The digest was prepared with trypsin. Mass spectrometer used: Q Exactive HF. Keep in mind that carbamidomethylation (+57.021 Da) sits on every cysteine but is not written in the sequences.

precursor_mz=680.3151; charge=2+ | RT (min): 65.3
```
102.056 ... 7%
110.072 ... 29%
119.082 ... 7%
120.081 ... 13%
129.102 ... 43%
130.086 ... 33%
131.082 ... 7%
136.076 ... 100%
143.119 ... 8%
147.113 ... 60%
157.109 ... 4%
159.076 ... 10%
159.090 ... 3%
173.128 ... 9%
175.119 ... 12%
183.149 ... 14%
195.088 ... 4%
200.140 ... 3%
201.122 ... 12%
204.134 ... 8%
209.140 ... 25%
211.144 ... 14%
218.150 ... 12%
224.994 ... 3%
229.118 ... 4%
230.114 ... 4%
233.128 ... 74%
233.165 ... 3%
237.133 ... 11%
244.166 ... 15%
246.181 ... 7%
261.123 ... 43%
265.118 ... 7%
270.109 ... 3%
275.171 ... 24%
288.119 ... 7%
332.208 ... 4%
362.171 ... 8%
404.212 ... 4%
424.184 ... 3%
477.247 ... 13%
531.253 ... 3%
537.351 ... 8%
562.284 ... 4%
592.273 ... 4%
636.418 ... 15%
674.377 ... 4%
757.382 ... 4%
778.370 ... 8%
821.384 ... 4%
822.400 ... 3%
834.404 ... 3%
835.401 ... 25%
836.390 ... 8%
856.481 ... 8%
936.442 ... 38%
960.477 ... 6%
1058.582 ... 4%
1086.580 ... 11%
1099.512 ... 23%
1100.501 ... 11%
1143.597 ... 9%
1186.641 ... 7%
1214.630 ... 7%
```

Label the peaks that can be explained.
mz,ion
147.113,y1
246.181,y2
477.247,y4
592.273,y5
778.370,y7
835.401,y8
936.442,y9
1099.512,y10
261.123,b2
424.184,b3
129.102,y1-H2O
130.086,y1-NH3
233.128,a2
131.082,TG-CO internal
159.076,TG internal
265.118,YT internal
362.171,PYT internal
136.076,Imm-Y

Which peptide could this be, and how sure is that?
YPYTGSVDCAVK
Confidence in the match: confident, 99%

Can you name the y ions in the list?
y1, y2, y4, y5, y7, y8, y9 and y10.

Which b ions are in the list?
b2 and b3.